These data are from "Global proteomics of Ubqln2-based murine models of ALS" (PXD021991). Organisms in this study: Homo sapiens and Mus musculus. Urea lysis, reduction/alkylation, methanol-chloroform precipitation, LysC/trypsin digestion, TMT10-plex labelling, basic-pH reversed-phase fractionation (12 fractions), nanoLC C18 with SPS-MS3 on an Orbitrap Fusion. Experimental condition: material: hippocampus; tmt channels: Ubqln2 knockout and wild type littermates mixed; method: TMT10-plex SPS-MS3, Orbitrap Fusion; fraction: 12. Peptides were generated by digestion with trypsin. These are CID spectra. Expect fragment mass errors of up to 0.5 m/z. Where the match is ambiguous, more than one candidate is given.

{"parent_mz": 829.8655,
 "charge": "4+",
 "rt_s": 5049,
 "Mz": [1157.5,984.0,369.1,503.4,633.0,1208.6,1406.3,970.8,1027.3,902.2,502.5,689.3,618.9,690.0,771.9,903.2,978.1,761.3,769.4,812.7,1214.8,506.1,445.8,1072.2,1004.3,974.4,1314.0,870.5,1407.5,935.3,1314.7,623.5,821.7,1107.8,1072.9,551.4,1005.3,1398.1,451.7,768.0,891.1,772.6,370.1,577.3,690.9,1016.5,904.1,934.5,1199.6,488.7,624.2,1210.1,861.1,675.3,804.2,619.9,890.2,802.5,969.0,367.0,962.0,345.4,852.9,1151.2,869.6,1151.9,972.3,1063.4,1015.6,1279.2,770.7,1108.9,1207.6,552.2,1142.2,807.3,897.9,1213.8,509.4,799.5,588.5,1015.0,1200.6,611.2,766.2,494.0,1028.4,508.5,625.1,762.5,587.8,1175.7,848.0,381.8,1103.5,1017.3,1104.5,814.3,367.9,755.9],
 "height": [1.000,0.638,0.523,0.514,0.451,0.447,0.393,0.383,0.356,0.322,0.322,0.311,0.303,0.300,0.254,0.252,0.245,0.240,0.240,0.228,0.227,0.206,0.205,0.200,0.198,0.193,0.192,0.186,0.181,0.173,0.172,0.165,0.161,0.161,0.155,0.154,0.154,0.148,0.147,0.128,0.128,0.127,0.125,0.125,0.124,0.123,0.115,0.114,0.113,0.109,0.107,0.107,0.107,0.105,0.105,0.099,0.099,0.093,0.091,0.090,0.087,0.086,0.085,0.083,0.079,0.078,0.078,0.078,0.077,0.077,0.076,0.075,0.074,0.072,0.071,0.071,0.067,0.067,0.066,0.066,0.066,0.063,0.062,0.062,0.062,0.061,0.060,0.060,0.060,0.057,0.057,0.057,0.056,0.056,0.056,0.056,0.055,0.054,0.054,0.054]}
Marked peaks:
369.1 → y3 +PPR
506.1 → y4 +H
577.3 → y5 +A
902.2 → y8 +PDL
451.7 → y8^2+
1016.5 → y9 +N
1103.5 → y10 +S
970.8 → y17^2+
1027.3 → y18^2+ +L
1213.8 → y21^2+ +NPY
624.2 → b3 +(tmt)-FC(cam)S
761.3 → b4 +H
445.8 → b5^2+ +E
1004.3 → b6 +N
502.5 → b6^2+
551.4 → b7^2+ +P
633.0 → b8^2+ +Y
689.3 → b9^2+ +L
769.4 → b10^2+ +C(cam)
812.7 → b11^2+ +S
934.5 → b13^2+ +NE
1072.2 → b15^2+ +C(cam)D
1151.2 → b17^2+ +AS
1314.0 → b20^2+ +NPD
1406.3 → b22^2+ +LA
890.2 → b5 or y16^2+
1157.5 → y20^2+ or y11-NH3
370.1 → y3 iso1
1005.3 → b6 iso1
1017.3 → y9 iso1
ID: (tmt)-FC(cam)SHENPYLC(cam)SNEC(cam)DASNPDLAHPPR (very strong, 99%)
Formula: C136[13C]4H207N40[15N]O47S3 | Calculated mass: 3315.4335 Da | Matched intensity: 45% | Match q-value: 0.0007